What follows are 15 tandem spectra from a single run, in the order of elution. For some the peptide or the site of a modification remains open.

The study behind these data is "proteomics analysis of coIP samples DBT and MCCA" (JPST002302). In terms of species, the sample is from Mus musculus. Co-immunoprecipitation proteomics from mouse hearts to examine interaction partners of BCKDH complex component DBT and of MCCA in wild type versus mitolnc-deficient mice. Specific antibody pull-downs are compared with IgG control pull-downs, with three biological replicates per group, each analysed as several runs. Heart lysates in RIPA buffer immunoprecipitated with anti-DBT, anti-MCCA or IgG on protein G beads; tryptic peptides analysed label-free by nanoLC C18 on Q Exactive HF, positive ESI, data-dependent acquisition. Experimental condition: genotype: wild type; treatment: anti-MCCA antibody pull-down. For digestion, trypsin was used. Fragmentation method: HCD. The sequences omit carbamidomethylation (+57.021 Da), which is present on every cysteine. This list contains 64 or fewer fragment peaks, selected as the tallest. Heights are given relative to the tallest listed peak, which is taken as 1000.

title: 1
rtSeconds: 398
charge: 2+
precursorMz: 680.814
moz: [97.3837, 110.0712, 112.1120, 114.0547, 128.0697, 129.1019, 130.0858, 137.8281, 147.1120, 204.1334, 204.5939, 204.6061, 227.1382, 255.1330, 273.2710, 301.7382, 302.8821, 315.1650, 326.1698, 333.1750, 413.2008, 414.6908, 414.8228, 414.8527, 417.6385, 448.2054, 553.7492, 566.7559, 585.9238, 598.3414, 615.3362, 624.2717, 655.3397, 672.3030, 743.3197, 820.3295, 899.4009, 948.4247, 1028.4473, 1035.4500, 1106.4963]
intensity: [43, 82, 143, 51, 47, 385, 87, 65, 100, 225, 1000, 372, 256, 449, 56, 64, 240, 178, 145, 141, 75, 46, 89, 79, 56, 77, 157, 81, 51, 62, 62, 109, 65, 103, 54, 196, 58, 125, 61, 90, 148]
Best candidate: (+26)-IDASKNEEDEGK, probability 75%
Fragment annotation:
- 112.1120: a1
- 129.1019: y1-H2O
- 130.0858: y1-NH3
- 147.1120: y1
- 204.1334: y2
- 227.1382: a2
- 255.1330: b2
- 315.1650: y3-H2O
- 326.1698: b3
- 333.1750: y3
- 413.2008: b4
- 448.2054: y4
- 553.7492: y10++
- 655.3397: b6
- 672.3030: prec-NH3++
- 820.3295: y7
- 948.4247: y8
- 1028.4473: b9
- 1035.4500: y9
- 1106.4963: y10

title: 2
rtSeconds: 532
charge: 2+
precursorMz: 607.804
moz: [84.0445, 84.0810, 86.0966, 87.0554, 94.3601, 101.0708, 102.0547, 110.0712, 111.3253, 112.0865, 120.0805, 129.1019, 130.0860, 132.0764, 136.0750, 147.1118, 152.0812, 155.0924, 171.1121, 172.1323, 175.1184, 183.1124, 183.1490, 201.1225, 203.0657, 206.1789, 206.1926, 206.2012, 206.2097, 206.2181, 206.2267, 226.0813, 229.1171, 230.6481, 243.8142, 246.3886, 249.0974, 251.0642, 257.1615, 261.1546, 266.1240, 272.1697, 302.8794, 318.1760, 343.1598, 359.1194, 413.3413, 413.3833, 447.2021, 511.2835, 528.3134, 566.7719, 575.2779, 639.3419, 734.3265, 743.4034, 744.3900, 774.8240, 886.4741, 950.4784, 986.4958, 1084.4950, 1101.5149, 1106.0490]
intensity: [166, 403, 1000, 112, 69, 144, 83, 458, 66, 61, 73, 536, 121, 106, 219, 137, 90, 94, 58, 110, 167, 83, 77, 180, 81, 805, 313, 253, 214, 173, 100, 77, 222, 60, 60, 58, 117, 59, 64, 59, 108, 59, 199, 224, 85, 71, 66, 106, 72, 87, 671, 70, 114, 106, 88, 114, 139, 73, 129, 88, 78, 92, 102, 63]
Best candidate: IDNQSQ(deam)PLGNK, probability 55% or IDNQ(deam)SQPLGNK, probability 40%
Fragment annotation (top candidate):
- 84.0445: Imm-Q-NH3
- 84.0810: Imm-K-NH3
- 86.0966: Imm-L/I
- 87.0554: Imm-N
- 101.0708: Imm-Q
- 129.1019: y1-H2O
- 130.0860: y1-NH3
- 147.1118: y1
- 201.1225: a2
- 229.1171: b2
- 261.1546: y2
- 318.1760: y3
- 343.1598: b3
- 511.2835: y5-NH3
- 528.3134: y5
- 744.3900: y7
- 986.4958: y9
- 1084.4950: y10-NH3
- 1101.5149: y10

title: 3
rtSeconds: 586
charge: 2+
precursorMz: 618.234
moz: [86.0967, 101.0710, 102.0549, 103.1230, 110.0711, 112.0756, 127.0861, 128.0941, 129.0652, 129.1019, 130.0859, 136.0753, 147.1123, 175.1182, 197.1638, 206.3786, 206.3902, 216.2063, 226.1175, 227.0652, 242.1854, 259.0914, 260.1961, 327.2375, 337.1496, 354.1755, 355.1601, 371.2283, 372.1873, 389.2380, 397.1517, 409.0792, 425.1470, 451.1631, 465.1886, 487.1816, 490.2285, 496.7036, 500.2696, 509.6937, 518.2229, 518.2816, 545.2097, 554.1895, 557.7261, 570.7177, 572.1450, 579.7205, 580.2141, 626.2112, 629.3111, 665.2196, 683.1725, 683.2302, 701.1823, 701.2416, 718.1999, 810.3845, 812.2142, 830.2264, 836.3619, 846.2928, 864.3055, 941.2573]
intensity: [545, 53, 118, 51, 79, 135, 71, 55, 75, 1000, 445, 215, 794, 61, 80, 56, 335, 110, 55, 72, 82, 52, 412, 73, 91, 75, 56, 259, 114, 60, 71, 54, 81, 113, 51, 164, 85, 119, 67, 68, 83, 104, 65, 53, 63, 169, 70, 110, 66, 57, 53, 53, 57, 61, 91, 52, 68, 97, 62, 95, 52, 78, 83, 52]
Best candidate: EDKYEEEIK, carrying an iron(III) ion in place of three protons (+52.911 Da) at an undetermined site, probability 90%
Fragment annotation:
- 86.0967: Imm-L/I
- 102.0549: Imm-E
- 129.1019: y1-H2O
- 130.0859: y1-NH3
- 136.0753: Imm-Y
- 147.1123: y1
- 242.1854: y2-H2O
- 260.1961: y2
- 371.2283: y3-H2O
- 389.2380: y3
- 500.2696: y4-H2O
- 518.2816: y4
- 629.3111: y5-H2O
- 810.3845: y6

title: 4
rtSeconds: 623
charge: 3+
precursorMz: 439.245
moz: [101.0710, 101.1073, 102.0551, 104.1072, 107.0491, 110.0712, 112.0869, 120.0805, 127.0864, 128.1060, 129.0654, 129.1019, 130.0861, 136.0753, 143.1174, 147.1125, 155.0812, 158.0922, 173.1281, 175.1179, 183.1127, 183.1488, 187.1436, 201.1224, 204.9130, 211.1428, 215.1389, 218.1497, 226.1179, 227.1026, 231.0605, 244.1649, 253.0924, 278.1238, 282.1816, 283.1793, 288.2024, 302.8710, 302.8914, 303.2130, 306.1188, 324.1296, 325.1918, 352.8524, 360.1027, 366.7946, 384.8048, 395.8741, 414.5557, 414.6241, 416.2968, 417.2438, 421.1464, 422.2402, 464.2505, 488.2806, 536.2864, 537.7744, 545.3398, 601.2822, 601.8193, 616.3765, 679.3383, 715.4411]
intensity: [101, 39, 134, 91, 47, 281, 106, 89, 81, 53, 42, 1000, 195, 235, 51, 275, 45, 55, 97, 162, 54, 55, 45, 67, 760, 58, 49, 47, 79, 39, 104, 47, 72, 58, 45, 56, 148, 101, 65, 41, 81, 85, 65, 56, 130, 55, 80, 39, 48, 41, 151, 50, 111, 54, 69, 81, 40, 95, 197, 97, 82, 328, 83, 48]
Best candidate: LKDDEVAQ(deam)LRK, probability 99%
Molecular formula: C56H98N16O20; Cleavages seen: 8 of 10; Residues whose order the peaks leave open: D3-E5
Fragment annotation:
- 101.1073: Imm-K
- 102.0551: Imm-E
- 112.0869: Imm-R-NH3
- 129.1019: y1-H2O
- 130.0861: y1-NH3
- 147.1125: y1
- 303.2130: y2
- 360.1027: int(DDE)
- 416.2968: y3
- 537.7744: y9++
- 545.3398: y4
- 601.2822: b5
- 601.8193: y10++
- 616.3765: y5
- 715.4411: y6

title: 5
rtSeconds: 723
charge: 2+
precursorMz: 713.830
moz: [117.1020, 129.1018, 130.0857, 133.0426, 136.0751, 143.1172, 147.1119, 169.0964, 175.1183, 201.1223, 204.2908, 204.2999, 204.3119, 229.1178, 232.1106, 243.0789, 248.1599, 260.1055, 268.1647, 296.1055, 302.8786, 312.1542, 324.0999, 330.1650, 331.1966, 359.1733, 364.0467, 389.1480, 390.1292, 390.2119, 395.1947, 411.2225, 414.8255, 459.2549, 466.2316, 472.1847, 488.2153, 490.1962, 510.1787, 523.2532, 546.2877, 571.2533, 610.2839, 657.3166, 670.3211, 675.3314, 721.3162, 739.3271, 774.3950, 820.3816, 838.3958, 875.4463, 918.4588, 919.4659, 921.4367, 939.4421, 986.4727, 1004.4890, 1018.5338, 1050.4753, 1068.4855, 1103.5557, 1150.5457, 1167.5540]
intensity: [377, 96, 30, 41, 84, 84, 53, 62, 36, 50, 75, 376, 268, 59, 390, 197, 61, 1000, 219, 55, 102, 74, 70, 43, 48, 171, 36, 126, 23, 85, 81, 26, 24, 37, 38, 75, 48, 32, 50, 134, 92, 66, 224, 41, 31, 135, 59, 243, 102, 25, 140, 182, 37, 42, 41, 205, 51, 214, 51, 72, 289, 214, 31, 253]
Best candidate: VCVQ(deam)TVESGAM(ox)TK, probability 99%
Molecular formula: C57H99N15O23S2; Cleavages seen: 11 of 12; Residues whose order the peaks leave open: V1-C2
Fragment annotation:
- 129.1018: y1-H2O
- 130.0857: y1-NH3
- 133.0426: Imm-C(cam)
- 147.1119: y1
- 201.1223: int(TV)
- 229.1178: int(VQ(deam))
- 232.1106: a2
- 248.1599: y2
- 260.1055: b2
- 312.1542: int(VQ(deam)T-H2O)
- 330.1650: int(VQ(deam)T)
- 331.1966: y3-CH4SO
- 359.1733: b3
- 389.1480: int(CVQ(deam))
- 395.1947: y3
- 459.2549: y5-CH4SO
- 466.2316: y4
- 488.2153: b4
- 490.1962: int(CVQ(deam)T)
- 523.2532: y5
- 546.2877: y6-CH4SO
- 571.2533: b5-H2O
- 610.2839: y6
- 670.3211: b6-H2O
- 675.3314: y7-CH4SO
- 721.3162: y7-H2O
- 739.3271: y7
- 774.3950: y8-CH4SO
- 820.3816: y8-H2O
- 838.3958: y8
- 875.4463: y9-CH4SO
- 921.4367: y9-H2O
- 939.4421: y9
- 1004.4890: y10-CH4SO
- 1050.4753: y10-H2O
- 1068.4855: y10
- 1103.5557: y11-CH4SO
- 1167.5540: y11

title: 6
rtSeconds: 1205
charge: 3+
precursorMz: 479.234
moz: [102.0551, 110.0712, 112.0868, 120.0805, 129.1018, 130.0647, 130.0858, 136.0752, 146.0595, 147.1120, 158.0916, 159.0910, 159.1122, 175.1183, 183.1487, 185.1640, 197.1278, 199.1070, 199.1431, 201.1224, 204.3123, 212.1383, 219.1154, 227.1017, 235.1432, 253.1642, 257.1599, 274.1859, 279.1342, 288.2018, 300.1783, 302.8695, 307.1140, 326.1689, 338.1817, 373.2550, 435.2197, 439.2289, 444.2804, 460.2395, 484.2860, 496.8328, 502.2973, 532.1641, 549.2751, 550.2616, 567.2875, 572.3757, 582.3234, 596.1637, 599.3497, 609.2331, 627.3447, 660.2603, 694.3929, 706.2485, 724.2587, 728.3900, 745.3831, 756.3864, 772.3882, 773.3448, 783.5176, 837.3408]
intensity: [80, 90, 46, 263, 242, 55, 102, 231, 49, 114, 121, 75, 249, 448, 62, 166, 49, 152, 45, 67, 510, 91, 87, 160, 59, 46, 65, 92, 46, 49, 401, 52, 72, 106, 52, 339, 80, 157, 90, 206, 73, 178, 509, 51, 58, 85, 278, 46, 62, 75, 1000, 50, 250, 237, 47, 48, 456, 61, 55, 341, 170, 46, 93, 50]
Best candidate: KM(ox)W(diox)DDLPEVVR, probability 85%
Molecular formula: C62H98N16O21S; Cleavages seen: 7 of 10; Residues whose order the peaks leave open: K1-D4
Fragment annotation:
- 102.0551: Imm-E
- 112.0868: Imm-R-NH3
- 158.0916: y1-NH3
- 159.0910: Imm-W
- 175.1183: y1
- 212.1383: b2-CH4SO
- 257.1599: y2-NH3
- 274.1859: y2
- 300.1783: y5++
- 326.1689: int(DLP)
- 373.2550: y3
- 484.2860: y4-H2O
- 502.2973: y4
- 582.3234: y5-NH3
- 596.1637: int(M(ox)W(diox)DD)
- 599.3497: y5
- 609.2331: b4
- 660.2603: b5-CH4SO
- 706.2485: b5-H2O
- 724.2587: b5
- 773.3448: b6-CH4SO
- 837.3408: b6

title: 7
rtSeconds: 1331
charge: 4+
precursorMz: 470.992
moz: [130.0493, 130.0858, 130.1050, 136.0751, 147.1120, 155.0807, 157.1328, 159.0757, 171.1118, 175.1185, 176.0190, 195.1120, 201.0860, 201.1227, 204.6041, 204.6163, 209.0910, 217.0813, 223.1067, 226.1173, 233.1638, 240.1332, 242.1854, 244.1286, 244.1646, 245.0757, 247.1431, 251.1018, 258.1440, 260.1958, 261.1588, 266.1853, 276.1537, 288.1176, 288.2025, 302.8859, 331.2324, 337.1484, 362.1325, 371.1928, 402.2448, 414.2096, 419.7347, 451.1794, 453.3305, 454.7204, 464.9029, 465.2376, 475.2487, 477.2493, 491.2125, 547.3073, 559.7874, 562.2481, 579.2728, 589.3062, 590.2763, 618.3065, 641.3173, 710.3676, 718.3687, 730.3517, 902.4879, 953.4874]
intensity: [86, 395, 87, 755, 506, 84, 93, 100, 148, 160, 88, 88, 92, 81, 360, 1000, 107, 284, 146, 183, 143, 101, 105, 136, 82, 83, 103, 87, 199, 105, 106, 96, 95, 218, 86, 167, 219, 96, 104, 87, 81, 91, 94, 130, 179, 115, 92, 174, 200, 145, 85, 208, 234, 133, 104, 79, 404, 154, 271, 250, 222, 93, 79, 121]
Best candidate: (ac)-LKGTEDELDKYSEALK, probability 85%
Molecular formula: C82H133N19O31; Cleavages seen: 8 of 15; Residues whose order the peaks leave open: L1-G3, T4-L8, S12-E13
Fragment annotation:
- 130.0858: y1-NH3
- 136.0751: Imm-Y
- 147.1120: y1
- 171.1118: b3++
- 242.1854: y2-H2O
- 260.1958: y2
- 266.1853: b2-H2O
- 288.1176: int(GTE)
- 331.2324: y3
- 419.7347: y7++
- 451.1794: int(YSEA)
- 477.2493: y8++
- 547.3073: y5
- 589.3062: y10-H2O++
- 710.3676: y6
- 953.4874: y8

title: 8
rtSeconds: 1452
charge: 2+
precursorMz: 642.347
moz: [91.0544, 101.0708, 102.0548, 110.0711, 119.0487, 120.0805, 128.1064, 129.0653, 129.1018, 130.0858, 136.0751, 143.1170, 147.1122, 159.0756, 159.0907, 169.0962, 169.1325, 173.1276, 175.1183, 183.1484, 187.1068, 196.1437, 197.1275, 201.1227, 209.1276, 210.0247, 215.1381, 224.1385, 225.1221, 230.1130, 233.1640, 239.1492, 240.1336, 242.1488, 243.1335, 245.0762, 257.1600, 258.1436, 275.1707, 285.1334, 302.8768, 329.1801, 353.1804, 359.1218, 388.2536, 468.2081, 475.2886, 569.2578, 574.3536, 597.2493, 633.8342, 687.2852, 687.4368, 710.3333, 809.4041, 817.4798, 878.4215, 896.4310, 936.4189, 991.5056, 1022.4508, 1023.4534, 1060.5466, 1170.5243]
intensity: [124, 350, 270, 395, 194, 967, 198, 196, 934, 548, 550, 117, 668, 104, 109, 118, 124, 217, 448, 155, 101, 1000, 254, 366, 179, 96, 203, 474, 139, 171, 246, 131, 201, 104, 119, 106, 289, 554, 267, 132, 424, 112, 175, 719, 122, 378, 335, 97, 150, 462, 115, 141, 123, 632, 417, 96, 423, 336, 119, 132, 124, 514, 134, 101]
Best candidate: QLEDE(-h2o)LVSLQK, probability 35% or QLE(-h2o)DELVSLQK, probability 35% or QLED(-h2o)ELVSLQK, probability 20%
Fragment annotation (top candidate):
- 101.0708: a1
- 102.0548: Imm-E
- 129.1018: y1-H2O
- 130.0858: y1-NH3
- 147.1122: y1
- 224.1385: b2-H2O
- 225.1221: b2-NH3
- 242.1488: b2
- 257.1600: y2-H2O
- 258.1436: y2-NH3
- 275.1707: y2
- 329.1801: int(SLQ)
- 353.1804: b3-H2O
- 388.2536: y3
- 468.2081: b4-H2O
- 475.2886: y4
- 569.2578: a5
- 574.3536: y5
- 597.2493: b5
- 633.8342: prec-NH3++
- 687.4368: y6
- 710.3333: b6
- 809.4041: b7
- 878.4215: b8-H2O
- 896.4310: b8
- 991.5056: b9-H2O

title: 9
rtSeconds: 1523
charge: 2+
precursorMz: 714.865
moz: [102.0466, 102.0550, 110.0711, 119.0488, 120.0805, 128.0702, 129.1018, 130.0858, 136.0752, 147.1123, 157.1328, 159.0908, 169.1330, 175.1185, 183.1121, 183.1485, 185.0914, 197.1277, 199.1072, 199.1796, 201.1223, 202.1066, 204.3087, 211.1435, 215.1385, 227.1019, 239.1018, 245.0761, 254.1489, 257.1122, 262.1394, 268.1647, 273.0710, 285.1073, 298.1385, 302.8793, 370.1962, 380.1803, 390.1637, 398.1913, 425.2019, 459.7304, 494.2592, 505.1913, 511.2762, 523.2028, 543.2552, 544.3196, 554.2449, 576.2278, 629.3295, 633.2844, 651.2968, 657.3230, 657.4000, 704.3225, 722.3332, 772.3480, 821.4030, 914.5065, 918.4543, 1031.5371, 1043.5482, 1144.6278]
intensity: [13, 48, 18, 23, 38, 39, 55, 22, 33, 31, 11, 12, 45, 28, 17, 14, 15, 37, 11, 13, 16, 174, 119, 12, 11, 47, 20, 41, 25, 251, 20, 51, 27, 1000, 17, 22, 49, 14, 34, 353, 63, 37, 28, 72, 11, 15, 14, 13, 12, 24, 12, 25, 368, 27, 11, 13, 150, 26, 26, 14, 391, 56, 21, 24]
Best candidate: (+26)-EEIIPVAPEYDK, probability 90%
Cleavages seen: 10 of 11; Residues whose order the peaks leave open: E1-E2
Fragment annotation:
- 102.0550: Imm-E
- 128.0702: a1
- 129.1018: y1-H2O
- 130.0858: y1-NH3
- 136.0752: Imm-Y
- 147.1123: y1
- 169.1330: int(PV-CO)
- 183.1485: int(IP-CO)
- 197.1277: int(PV)
- 199.1072: int(PE-CO)
- 211.1435: int(IP)
- 227.1019: int(PE)
- 257.1122: a2
- 262.1394: y2
- 268.1647: int(PVA)
- 285.1073: b2
- 298.1385: int(APE)
- 370.1962: a3
- 380.1803: b3-H2O
- 390.1637: int(PEY)
- 398.1913: b3
- 425.2019: y3
- 459.7304: y8++
- 494.2592: int(PVAPE)
- 505.1913: int(PEYD)
- 511.2762: b4
- 554.2449: y4
- 633.2844: y5-H2O
- 651.2968: y5
- 657.3230: int(PVAPEY)
- 704.3225: y6-H2O
- 722.3332: y6
- 821.4030: y7
- 918.4543: y8
- 1031.5371: y9
- 1144.6278: y10

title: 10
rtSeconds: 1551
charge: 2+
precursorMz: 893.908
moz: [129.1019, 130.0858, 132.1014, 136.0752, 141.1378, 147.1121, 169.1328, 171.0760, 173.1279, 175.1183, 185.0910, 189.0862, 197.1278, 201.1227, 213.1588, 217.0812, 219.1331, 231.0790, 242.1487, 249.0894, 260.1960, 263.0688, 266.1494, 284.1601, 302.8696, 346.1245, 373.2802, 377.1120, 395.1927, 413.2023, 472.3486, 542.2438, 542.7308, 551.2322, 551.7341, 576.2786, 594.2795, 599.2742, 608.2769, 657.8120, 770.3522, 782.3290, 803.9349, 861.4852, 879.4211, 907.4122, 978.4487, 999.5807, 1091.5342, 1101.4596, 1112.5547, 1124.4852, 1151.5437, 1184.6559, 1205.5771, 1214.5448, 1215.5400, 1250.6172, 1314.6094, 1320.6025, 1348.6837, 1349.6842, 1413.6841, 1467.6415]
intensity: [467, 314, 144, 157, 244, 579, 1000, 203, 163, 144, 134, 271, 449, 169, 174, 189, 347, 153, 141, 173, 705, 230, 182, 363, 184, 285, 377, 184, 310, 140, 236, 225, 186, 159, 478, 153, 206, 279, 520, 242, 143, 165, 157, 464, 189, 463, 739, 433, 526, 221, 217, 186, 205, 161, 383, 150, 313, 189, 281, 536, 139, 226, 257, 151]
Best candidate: (+26)-AISDELDHALNDM(ox)TSI, probability 85%
Cleavages seen: 11 of 15; Residues whose order the peaks leave open: A1-D4, L6-D7
Fragment annotation:
- 132.1014: y1
- 201.1227: y2-H2O
- 219.1331: y2
- 377.1120: int(NDM(ox))
- 395.1927: b4-H2O
- 413.2023: b4
- 542.2438: b5
- 770.3522: b7
- 879.4211: a8
- 907.4122: b8
- 978.4487: b9
- 1091.5342: b10
- 1205.5771: b11
- 1320.6025: b12
- 1467.6415: b13

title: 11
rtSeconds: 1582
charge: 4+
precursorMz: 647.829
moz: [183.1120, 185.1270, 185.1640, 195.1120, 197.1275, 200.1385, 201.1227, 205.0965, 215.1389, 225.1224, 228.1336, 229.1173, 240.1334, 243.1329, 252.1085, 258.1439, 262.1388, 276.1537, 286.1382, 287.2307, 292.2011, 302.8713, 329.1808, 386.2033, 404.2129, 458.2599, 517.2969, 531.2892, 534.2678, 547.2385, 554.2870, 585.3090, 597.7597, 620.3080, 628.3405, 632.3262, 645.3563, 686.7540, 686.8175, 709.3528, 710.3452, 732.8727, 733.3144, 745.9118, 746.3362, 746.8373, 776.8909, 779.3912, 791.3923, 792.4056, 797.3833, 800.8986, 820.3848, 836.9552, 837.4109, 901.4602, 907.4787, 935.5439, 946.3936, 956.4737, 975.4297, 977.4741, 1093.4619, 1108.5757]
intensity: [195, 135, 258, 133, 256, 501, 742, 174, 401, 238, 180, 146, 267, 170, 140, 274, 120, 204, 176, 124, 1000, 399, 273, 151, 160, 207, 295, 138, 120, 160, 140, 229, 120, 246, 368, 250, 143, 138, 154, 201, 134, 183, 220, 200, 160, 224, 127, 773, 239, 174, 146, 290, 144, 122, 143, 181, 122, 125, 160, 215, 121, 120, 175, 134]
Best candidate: AKELW(diox)QSIHNLEAEKFDLQEK, probability 35%
Fragment annotation:
- 183.1120: b2-NH3
- 200.1385: b2
- 258.1439: y2-H2O
- 276.1537: y2
- 329.1808: b3
- 386.2033: y3-H2O
- 404.2129: y3
- 517.2969: y4
- 534.2678: y13+++
- 554.2870: y9++
- 620.3080: b10++
- 632.3262: y5
- 776.8909: b13++
- 779.3912: y6
- 800.8986: y13++
- 907.4787: y7
- 956.4737: y16-NH3++

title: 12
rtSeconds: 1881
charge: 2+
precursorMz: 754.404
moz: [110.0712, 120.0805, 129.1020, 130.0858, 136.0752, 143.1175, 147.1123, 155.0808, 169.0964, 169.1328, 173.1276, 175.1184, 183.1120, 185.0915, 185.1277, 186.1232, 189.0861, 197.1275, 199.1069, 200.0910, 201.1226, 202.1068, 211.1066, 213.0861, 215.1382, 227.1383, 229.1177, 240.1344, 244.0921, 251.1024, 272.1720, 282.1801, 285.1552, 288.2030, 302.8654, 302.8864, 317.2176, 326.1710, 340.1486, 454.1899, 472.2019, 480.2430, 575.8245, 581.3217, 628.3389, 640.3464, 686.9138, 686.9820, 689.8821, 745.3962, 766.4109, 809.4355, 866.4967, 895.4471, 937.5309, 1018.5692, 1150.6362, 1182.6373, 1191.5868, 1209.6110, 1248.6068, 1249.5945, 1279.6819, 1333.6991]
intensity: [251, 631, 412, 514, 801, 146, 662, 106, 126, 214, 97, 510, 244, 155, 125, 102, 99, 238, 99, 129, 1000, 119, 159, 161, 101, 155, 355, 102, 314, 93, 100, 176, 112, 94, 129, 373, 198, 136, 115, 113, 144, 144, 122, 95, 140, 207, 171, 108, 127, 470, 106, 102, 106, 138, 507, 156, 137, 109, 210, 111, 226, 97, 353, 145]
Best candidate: EVENVAITALEGLK plus a sodium ion in place of a proton (+21.982 Da), site not determined, probability 90%
Fragment annotation:
- 129.1020: y1-H2O
- 130.0858: y1-NH3
- 147.1123: y1
- 185.1277: int(AI)
- 197.1275: int(IT-H2O)
- 201.1226: a2
- 211.1066: b2-H2O
- 215.1382: int(IT)
- 229.1177: b2
- 244.0921: int(EN)
- 285.1552: int(NVA)
- 317.2176: y3
- 340.1486: b3-H2O
- 454.1899: b4-H2O
- 472.2019: b4
- 575.8245: y11++
- 581.3217: y5
- 640.3464: y12++
- 689.8821: y13++
- 745.3962: prec-H2O++
- 866.4967: y8
- 937.5309: y9
- 1150.6362: y11
- 1191.5868: b11
- 1248.6068: b12
- 1279.6819: y12

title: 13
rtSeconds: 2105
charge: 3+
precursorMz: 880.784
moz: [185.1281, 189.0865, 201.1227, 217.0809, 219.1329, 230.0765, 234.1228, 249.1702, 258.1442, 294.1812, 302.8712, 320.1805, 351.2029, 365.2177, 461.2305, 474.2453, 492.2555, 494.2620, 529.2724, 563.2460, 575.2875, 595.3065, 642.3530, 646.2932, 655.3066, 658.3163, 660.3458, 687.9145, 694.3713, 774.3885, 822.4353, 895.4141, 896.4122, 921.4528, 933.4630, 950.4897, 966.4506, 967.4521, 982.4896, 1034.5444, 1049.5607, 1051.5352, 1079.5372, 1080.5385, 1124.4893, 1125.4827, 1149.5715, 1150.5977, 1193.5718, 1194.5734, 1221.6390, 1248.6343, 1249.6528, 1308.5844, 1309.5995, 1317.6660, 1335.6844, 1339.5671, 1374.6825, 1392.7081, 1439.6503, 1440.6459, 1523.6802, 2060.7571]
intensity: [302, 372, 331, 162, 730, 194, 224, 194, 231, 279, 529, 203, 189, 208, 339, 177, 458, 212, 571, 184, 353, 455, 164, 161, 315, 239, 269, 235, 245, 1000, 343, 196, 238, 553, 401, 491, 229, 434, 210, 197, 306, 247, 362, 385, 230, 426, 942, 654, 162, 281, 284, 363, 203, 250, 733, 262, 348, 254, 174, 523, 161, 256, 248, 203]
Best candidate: (+26)-LHGGTPANFLDVGGGATVQQVTEAFK, probability 75%
Fragment annotation:
- 201.1227: int(TV)
- 249.1702: a2
- 294.1812: y2
- 365.2177: y3
- 461.2305: b9++
- 474.2453: b5-H2O
- 492.2555: b5
- 494.2620: y4
- 575.2875: b11++
- 595.3065: y5
- 658.3163: int(PANFLD)
- 660.3458: b7
- 694.3713: y6
- 774.3885: b8
- 822.4353: y7
- 921.4528: b9
- 933.4630: y8-NH3
- 950.4897: y8
- 982.4896: y19-NH3++
- 1034.5444: b10
- 1049.5607: y9
- 1149.5715: b11
- 1150.5977: y10
- 1221.6390: y11
- 1248.6343: b12
- 1317.6660: y13-H2O
- 1335.6844: y13
- 1374.6825: y14-H2O
- 1392.7081: y14

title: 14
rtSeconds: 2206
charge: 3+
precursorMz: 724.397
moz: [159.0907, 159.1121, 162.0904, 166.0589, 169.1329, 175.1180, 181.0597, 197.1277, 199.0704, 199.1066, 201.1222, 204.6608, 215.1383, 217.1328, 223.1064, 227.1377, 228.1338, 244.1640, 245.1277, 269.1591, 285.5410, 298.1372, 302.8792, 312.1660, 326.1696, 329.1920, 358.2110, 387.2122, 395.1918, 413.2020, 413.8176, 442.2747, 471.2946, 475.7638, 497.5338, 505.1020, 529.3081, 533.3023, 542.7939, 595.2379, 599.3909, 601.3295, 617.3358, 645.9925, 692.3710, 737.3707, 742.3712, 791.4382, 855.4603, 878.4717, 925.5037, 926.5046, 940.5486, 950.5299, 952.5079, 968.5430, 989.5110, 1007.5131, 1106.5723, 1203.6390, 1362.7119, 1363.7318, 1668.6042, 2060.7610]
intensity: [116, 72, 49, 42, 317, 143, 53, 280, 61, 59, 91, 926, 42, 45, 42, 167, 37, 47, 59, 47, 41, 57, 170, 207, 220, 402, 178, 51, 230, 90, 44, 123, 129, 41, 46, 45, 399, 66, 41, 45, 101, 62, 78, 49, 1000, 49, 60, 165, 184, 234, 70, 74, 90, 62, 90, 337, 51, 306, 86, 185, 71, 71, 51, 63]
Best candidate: (+26)-DLDKPFLLPVESVYSIPGR, probability 80%
Fragment annotation:
- 169.1329: int(PV-CO)
- 175.1180: y1
- 197.1277: int(PV)
- 201.1222: int(SI)
- 217.1328: int(PF-CO)
- 227.1377: a2
- 245.1277: int(PF)
- 312.1660: y3-NH3
- 326.1696: int(PVE)
- 329.1920: y3
- 358.2110: int(PFL)
- 413.2020: int(PVES)
- 442.2747: y4
- 471.2946: int(PFLL)
- 529.3081: y5
- 533.3023: b9++
- 692.3710: y6
- 742.3712: b6
- 791.4382: y7
- 855.4603: b7
- 878.4717: y8
- 940.5486: a8
- 950.5299: b8-H2O
- 968.5430: b8
- 989.5110: y9-H2O
- 1007.5131: y9
- 1106.5723: y10
- 1203.6390: y11

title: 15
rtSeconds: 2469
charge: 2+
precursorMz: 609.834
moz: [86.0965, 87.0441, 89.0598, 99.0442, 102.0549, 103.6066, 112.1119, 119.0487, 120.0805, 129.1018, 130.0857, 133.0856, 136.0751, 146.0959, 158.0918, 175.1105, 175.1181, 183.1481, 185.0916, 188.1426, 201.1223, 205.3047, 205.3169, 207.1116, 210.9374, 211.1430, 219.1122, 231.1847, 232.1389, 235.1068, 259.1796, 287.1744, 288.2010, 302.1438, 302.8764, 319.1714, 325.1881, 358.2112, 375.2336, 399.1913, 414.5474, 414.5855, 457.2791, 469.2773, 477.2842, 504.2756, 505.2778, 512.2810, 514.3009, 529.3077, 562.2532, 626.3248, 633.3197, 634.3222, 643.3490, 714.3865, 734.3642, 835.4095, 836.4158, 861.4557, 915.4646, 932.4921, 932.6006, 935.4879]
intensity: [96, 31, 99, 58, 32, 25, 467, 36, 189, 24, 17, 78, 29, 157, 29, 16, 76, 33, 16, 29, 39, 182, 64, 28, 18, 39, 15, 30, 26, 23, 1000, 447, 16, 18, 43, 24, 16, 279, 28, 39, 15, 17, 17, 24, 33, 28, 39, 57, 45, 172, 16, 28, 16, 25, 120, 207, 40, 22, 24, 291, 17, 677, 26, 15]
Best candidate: (+26)-FLAFANPLSGR, probability 75%
Fragment annotation:
- 86.0965: Imm-L/I
- 120.0805: Imm-F
- 146.0959: a1
- 158.0918: y1-NH3
- 175.1181: y1
- 183.1481: int(PL-CO)
- 201.1223: int(LS)
- 211.1430: int(PL)
- 219.1122: int(AF)
- 232.1389: y2
- 259.1796: a2
- 287.1744: b2
- 302.1438: y3-NH3
- 319.1714: y3
- 325.1881: int(NPL)
- 358.2112: b3
- 477.2842: a4
- 505.2778: b4
- 512.2810: y5-NH3
- 529.3077: y5
- 626.3248: y6-NH3
- 643.3490: y6
- 714.3865: y7
- 861.4557: y8
- 915.4646: y9-NH3
- 932.4921: y9